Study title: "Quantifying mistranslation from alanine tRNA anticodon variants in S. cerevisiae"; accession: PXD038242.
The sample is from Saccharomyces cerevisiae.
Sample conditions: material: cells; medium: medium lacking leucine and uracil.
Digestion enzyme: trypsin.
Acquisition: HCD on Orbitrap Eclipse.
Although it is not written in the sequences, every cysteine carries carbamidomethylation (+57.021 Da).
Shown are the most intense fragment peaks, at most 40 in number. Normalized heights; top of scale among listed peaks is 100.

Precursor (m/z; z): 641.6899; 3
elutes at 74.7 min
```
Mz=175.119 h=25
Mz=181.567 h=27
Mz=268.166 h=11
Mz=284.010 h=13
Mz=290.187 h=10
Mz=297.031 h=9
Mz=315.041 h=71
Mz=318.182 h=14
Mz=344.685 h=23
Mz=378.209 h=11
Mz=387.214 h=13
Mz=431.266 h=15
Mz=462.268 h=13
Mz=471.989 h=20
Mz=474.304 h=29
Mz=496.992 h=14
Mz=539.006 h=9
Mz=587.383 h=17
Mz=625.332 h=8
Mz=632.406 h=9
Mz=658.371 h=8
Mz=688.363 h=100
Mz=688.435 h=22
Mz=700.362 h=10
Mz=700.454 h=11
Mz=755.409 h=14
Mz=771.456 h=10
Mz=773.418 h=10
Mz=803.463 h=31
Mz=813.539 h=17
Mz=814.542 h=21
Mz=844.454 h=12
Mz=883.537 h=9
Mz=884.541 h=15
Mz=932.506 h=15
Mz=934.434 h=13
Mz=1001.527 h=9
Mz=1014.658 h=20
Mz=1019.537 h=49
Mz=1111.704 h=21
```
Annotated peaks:
y1 +R	175.119
y4 +SVL	474.304
y5 +L	587.383
y6 +T	688.435
y7 +D	803.463
y8 +E	932.506
y9 +S	1019.537
b2 +K[Acetyl]F	318.182
y9-H2O	1001.527
b6-H2O	773.418
b6-H2O²⁺	387.214
a2	290.187
Sequence: K[Acetyl]FTK[Acetyl]TTISEDTLSVLR
Est. probability: 0.90
Modified residues: acetylation on K1 and acetylation on K4
Elemental formula: C85H143N21O29
Calculated mass: 1922.0361 Da
Precursor mass error: +6.1 ppm
Explained intensity: 31%
Cleavages seen: 8 of 15
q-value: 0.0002
From protein: Putative ATP-dependent RNA helicase YLR419W (YLR419W, Q06698)
Residues: 567-582
Taxon: Saccharomyces cerevisiae
Measured neutral mass: 1922.048 Da